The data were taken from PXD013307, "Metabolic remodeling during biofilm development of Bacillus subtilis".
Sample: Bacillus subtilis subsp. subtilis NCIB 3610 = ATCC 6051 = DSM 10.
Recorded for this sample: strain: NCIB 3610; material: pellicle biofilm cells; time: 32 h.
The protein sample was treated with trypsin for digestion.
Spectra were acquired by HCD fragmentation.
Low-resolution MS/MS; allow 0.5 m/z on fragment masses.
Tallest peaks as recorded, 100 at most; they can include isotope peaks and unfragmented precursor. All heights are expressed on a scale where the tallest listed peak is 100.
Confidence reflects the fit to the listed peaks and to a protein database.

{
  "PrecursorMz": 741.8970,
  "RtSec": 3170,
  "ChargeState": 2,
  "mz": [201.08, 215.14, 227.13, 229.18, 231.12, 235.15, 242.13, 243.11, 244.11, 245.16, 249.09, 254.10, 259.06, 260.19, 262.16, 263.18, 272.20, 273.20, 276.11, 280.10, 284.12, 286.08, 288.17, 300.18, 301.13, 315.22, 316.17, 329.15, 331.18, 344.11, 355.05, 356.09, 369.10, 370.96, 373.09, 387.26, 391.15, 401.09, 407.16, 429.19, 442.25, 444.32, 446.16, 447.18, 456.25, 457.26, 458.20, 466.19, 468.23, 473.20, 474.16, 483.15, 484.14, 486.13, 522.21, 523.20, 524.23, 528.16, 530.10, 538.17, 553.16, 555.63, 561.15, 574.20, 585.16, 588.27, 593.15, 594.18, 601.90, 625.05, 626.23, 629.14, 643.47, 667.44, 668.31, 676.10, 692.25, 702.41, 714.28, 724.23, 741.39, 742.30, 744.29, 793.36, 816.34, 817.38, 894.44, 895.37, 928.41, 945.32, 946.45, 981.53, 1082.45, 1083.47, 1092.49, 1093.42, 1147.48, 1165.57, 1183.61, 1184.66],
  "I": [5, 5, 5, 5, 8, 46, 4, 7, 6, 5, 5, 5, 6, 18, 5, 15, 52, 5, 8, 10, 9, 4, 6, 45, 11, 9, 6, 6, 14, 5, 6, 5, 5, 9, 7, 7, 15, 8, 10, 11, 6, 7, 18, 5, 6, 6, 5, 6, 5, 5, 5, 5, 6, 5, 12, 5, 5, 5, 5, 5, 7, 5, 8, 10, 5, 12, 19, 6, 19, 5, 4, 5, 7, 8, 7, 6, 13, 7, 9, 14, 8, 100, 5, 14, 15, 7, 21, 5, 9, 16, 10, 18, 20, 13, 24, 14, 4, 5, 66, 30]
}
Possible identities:
  IWTTSTTVADFLK (99%)
Modified residues: none; Chemical formula: C69H107N15O21; Calculated monoisotopic mass: 1481.7766 Da; Matched intensity: 36%; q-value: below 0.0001; Residues the ladder does not order: I1-W2, L12-K13
Marked peaks: 1183.61 (y11); 272.20 (a2); 300.18 (b2); 1184.66 (y11 M+1); 894.44 (y8); 1082.45 (y10); 593.15 (y5); 981.53 (y9); 260.19 (y2); 793.36 (y7); 1083.47 (y10 M+1); 692.25 (y6); 522.21 (y4); 407.16 (y3); 401.09 (b3); 373.09 (a3); 243.11 (y2-NH3); 594.18 (y5 M+1); 484.14 (b4-H2O); 523.20 (y4 M+1); 1165.57 (y11-H2O); 895.37 (y8 M+1); 242.13 (y2-H2O)